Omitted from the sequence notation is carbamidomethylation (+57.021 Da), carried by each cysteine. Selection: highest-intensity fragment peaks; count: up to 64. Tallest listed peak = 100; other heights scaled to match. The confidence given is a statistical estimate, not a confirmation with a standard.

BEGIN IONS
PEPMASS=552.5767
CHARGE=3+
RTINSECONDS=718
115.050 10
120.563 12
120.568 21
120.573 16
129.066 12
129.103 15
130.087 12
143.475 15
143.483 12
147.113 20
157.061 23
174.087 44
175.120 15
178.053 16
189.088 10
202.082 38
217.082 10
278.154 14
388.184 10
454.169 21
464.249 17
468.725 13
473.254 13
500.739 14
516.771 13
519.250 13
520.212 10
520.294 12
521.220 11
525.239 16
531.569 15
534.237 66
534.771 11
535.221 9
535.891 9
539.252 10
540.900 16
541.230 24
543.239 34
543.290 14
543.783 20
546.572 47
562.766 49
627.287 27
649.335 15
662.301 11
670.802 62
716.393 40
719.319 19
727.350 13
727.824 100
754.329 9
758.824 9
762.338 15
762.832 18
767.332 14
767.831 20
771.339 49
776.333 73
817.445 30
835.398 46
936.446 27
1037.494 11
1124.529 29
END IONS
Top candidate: NSNSESTTGEENKMK (99%)
PTMs: none
Calculated monoisotopic mass: 1654.7104 Da
Explained intensity: 50%
Cleavages seen: 12 of 14
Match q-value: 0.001
Protein match: Condensin complex subunit capg-1 (capg-1, G5EFJ4)
Protein positions: 390-404
Taxon: Caenorhabditis elegans
Observed mass: 1654.708 Da
Residues whose order the peaks leave open: G9-E10, N12-K13
Interpreted peaks: 727.824 y13++ | 670.802 y12++ | 771.339 y14++ | 562.766 y10++ | 546.572 precursor-H2O+++ | 835.398 y7+ | 174.087 a2+ | 202.082 b2+ | 1124.529 y10+ | 936.446 y8+ | 627.287 y11++ | 147.113 y1+ | 719.319 y13-NH3++ | 762.832 y14-NH3++ | 129.103 y1-H2O+ | 762.338 y14-H2O++ | 649.335 y5+ | 278.154 y2+ | 468.725 y8++ | 519.250 y9++ | 520.294 y4+ | 130.087 y1-NH3+ | 1037.494 y9+ | 217.082 internal SE | 189.088 internal ST

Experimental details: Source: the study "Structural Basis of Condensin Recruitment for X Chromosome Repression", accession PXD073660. This sample is of Caenorhabditis elegans origin. Recorded for this sample: treatment: BS3 cross-linking; dose: 0.5 mM BS3; extract: in-gel trypsin digest of cross-linked bands. The peptides result from digestion with trypsin. Run on Orbitrap Ascend.